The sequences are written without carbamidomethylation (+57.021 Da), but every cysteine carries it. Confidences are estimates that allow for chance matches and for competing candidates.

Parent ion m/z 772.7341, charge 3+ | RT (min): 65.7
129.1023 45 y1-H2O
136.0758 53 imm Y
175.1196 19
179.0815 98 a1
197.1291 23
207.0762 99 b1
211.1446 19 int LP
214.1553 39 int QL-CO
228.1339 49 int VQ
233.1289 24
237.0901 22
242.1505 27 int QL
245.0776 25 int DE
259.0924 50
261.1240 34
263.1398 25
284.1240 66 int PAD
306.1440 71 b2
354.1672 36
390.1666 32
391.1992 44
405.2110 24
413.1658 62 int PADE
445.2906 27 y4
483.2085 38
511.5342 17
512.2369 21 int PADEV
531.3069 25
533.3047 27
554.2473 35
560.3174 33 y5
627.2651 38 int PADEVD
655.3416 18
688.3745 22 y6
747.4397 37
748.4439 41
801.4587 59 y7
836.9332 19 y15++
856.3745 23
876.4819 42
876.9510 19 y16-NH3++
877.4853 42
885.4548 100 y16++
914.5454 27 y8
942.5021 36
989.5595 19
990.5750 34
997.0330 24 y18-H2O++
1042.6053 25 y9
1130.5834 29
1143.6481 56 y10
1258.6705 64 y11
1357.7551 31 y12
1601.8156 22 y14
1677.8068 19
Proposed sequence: (carb)-YVQLPADEVDTQLLQDAARK, near certain
Modifications: carbamylation on the N-terminus | Formula: C100H162N28O35 | Calculated monoisotopic mass: 2315.1757 Da | Precursor error: +2.0 ppm | Backbone bonds with an ion: 14 of 19 | Protein match: U6 snRNA-associated Sm-like protein LSm2 (LSM2, Q9Y333) | Observed mass: 2315.180 Da | Order not fixed by the main ion series: Q3-L4, D7-E8, A17-K20

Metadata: organism=Homo sapiens. Recorded for this sample: clinical group: histologically normal; time: fetal; material: ovary; extract: basic reversed-phase peptide fractionation; method: basic reversed-phase fractionation, LTQ Orbitrap Elite; fraction: 08. Digestion enzyme: trypsin. Fragmentation technique: HCD.